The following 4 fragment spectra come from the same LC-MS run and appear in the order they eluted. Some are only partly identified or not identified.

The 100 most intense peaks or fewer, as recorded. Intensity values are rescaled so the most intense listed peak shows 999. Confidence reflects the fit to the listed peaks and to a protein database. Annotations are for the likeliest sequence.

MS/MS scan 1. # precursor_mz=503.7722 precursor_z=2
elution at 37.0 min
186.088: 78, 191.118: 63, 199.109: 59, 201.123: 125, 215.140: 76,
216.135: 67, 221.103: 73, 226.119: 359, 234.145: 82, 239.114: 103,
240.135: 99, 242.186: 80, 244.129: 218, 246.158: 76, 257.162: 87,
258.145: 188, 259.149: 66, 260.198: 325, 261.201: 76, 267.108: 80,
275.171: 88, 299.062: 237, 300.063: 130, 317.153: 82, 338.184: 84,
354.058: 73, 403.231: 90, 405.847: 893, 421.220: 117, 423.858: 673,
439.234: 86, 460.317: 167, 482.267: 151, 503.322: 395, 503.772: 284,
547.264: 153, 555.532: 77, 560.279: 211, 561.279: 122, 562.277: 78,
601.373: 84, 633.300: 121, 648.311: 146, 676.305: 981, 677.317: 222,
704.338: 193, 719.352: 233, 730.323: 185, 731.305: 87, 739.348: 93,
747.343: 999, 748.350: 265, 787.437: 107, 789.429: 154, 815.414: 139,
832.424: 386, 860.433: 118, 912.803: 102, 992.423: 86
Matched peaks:
* 242.186 = y2-H2O
* 260.198 = y2
* 261.201 = y2 isotope
* 503.772 = precursor^2
* 547.264 = b4
* 648.311 = a5
* 676.305 = b5
* 719.352 = a6
* 730.323 = b6-NH3
* 747.343 = b6
* 748.350 = b6 isotope
* 860.433 = b7
Candidates, best first:
  [+43.0058]-AFREEAIK, 80%

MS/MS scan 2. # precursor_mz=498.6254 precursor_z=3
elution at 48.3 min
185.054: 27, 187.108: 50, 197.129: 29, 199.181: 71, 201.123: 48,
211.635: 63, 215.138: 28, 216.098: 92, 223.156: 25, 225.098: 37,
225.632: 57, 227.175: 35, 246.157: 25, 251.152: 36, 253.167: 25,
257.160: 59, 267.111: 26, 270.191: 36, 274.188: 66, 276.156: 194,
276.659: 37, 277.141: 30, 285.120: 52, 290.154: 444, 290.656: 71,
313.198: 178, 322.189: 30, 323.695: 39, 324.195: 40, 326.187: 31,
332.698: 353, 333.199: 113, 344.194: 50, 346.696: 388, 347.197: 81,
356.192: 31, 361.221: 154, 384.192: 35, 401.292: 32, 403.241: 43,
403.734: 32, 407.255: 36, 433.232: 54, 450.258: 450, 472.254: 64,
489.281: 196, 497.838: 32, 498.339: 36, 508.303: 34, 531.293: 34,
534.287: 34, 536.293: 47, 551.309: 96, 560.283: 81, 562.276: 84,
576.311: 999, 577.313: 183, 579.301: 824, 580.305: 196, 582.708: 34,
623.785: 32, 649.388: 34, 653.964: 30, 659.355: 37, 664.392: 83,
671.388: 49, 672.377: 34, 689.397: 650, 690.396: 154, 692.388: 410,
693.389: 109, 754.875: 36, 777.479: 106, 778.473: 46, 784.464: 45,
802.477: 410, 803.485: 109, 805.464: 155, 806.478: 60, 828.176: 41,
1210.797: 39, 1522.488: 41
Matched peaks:
* 187.108 = internal SV
* 199.181 = internal IL-CO
* 201.123 = internal LS
* 216.098 = internal SQ
* 225.632 = b3^2
* 227.175 = internal IL
* 257.160 = y2-NH3
* 267.111 = internal HE
* 274.188 = y2
* 290.154 = b4^2
* 290.656 = b4^2 isotope
* 313.198 = b2
* 344.194 = y3-NH3
* 346.696 = b5^2
* 347.197 = b5^2 isotope
* 361.221 = y3
* 403.241 = b6^2
* 433.232 = b3-NH3
* 450.258 = b3
* 472.254 = y4-NH3
* 489.281 = y4
* 536.293 = internal RHEI
* 551.309 = a4
* 562.276 = b4-NH3
* 576.311 = y5
* 577.313 = y5 isotope
* 579.301 = b4
* 580.305 = b4 isotope
* 664.392 = a5
* 671.388 = y6-H2O
* 672.377 = y6-NH3
* 689.397 = y6
* 690.396 = y6 isotope
* 692.388 = b5
* 693.389 = b5 isotope
* 777.479 = a6
* 784.464 = y7-H2O
* 802.477 = y7
* 803.485 = y7 isotope
* 805.464 = b6
Candidates, best first:
  [+43.0058]-LRHEILLSQSVR, 90%

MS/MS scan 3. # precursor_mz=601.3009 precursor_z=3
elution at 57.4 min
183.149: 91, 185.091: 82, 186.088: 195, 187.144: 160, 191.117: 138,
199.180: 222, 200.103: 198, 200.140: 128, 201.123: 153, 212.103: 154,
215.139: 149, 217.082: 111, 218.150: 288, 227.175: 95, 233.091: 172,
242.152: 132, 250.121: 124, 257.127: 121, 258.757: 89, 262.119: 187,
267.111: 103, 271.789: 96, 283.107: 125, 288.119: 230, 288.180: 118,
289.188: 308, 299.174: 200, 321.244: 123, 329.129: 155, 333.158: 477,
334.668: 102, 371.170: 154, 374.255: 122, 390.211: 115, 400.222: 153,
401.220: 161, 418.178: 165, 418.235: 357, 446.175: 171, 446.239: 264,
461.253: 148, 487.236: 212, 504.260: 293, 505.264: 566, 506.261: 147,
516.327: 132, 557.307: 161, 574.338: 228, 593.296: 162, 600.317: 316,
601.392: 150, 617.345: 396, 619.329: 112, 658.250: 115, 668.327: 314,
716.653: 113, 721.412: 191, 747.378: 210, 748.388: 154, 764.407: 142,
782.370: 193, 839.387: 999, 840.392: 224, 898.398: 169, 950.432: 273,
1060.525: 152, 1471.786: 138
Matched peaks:
* 186.088 = internal NA
* 200.103 = internal AQ
* 200.140 = y2-H2O
* 201.123 = y2-NH3
* 217.082 = internal SE
* 218.150 = y2
* 257.127 = internal AQG
* 262.119 = internal FN
* 288.119 = internal SEA
* 289.188 = y3
* 299.174 = internal NAL
* 333.158 = internal FNA
* 334.668 = y6^2
* 371.170 = internal AQGN
* 400.222 = y4-H2O
* 418.235 = y4
* 446.239 = internal FNAL
* 487.236 = b4-NH3
* 504.260 = b4
* 505.264 = y5
* 617.345 = b5
* 668.327 = y6
* 747.378 = b6-NH3
* 748.388 = b6-NH3 isotope
* 764.407 = b6
* 782.370 = y7
* 839.387 = y8
* 840.392 = y8 isotope
* 950.432 = y9-NH3
Candidates, best first:
  [+43.0058]-KFNALFAQGNYSEAAK, 85%

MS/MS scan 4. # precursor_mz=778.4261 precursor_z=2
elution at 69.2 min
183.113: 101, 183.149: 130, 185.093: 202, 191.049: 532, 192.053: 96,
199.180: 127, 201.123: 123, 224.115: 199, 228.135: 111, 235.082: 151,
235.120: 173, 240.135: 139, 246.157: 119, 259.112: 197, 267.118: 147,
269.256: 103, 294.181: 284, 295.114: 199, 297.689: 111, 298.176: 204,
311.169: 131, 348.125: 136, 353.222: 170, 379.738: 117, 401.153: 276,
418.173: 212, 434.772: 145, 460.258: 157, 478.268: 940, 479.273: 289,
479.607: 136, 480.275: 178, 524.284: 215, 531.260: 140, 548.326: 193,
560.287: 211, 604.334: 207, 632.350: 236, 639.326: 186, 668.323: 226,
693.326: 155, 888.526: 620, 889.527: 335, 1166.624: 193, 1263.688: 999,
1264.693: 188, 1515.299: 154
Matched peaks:
* 191.049 = b1
* 192.053 = b1 isotope
* 240.135 = b2-CH4SO
* 294.181 = y2
* 298.176 = internal PSL
* 401.153 = b3-NH3
* 418.173 = b3
* 460.258 = y4-H2O
* 478.268 = y4
* 479.273 = y4 isotope
* 480.275 = y4 2nd isotope
* 531.260 = b4
* 668.323 = b5
* 888.526 = y8
* 889.527 = y8 isotope
Candidates, best first:
  [+43.0058]-M[+15.9949]LNIHPSLLPSFK, 90%

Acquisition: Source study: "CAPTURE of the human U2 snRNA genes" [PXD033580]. Species of origin: Homo sapiens. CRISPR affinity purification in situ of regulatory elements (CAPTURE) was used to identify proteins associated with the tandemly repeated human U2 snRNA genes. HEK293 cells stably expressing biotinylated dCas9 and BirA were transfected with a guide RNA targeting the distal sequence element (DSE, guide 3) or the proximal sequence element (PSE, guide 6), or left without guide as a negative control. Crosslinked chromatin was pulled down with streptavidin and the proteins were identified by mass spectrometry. Recorded for this sample: strain: HEK293 stably expressing dCas9BAP and BirA; material: crosslinked chromatin; treatment: no guide (dCas9 alone); extract: streptavidin pull-down of biotinylated dCas9 (CAPTURE). Protein cleavage by trypsin. For these measurements the instrument was Q Exactive and fragmentation was done by HCD.